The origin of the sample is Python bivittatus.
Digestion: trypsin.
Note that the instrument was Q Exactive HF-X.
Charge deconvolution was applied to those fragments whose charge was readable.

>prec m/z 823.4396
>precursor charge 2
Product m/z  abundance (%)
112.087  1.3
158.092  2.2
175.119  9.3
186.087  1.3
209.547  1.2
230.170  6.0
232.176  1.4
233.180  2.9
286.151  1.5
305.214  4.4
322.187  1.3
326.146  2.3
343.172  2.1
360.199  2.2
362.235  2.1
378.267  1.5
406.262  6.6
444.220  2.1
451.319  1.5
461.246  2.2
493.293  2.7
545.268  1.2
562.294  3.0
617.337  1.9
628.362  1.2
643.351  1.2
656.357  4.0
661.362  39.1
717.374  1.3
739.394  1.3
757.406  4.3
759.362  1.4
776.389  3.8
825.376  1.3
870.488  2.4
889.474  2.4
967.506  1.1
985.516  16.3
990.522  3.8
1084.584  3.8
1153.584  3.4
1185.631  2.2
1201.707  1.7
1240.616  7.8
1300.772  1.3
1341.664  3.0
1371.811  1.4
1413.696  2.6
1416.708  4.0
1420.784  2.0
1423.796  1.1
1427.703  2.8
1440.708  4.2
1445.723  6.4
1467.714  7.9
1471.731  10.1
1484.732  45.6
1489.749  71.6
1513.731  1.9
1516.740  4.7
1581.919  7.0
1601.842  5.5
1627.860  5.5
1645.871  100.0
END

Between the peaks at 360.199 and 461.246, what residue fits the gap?
The spacing comes out at 101.047. That corresponds to threonine (T), residue mass 101.048.

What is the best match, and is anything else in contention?
[TMTpro]-TSYTLDVTTGQR 99%

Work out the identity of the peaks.
| m/z | ion |
|---|---|
| 1645.871 | precursor |
| 661.362 | y6 |
| 985.516 | b6 |
| 175.119 | y1 |
| 1240.616 | y11 |
| 406.262 | b1 |
| 305.214 | tag ion |
| 757.406 | b4 |
| 656.357 | b3 |
| 1084.584 | b7 |
| 776.389 | y7 |
| 990.522 | y9 |
| 1153.584 | y10 |
| 562.294 | y5 |
| 493.293 | b2 |
| 889.474 | y8 |
| 870.488 | b5 |
| 360.199 | y3 |
| 461.246 | y4 |
| 1185.631 | b8 |
| 158.092 | y1-NH3 |
| 343.172 | y3-NH3 |
| 444.220 | y4-NH3 |
| 378.267 | a1 |
| 286.151 | y2-NH3 |
| 759.362 | y7-NH3 |
| 112.087 | R-NH3 immonium |
| 739.394 | b4-H2O |
| 628.362 | a3 |
| 643.351 | y6-H2O |
| 545.268 | y5-NH3 |
| 967.506 | b6-H2O |

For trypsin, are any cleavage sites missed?
The peptide contains none.